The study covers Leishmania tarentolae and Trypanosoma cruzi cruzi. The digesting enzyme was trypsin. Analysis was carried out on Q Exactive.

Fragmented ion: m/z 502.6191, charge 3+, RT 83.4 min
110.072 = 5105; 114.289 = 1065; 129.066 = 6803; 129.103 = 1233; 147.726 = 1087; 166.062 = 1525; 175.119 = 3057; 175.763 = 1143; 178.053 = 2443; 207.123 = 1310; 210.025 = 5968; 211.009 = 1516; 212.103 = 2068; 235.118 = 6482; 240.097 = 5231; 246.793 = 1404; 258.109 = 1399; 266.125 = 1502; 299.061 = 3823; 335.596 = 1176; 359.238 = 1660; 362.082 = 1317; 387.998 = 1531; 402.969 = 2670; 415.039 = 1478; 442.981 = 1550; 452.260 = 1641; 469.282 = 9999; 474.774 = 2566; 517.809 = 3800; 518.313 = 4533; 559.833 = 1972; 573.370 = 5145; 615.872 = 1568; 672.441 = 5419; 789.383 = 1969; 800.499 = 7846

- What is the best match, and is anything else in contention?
  EQLTPHQVTLLAR (confidence 99%)

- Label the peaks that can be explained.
  * 469.282 = y8++
* 800.499 = y7
* 235.118 = PH internal
* 672.441 = y6
* 240.097 = b2-H2O
* 573.370 = y5
* 110.072 = H immonium
* 518.313 = y9++ 13C
* 517.809 = y9++
* 175.119 = y1
* 359.238 = y3
* 615.872 = y11-H2O++
* 266.125 = HQ internal
* 258.109 = b2
* 207.123 = PH-CO internal

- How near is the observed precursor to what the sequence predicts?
  The deviation from the calculated m/z of 502.6193 is -0.5 ppm.

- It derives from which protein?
  Uncharacterized protein (C4B63_83g30, A0A2V2UUU7, Trypanosoma cruzi), residues 193 to 205 (not unique: other genes encoding it, 1).

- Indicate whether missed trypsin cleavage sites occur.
  The peptide contains none.

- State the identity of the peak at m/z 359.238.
  Peak at m/z 359.238, assigned y3: the last 3 residues (LAR), charge 1+.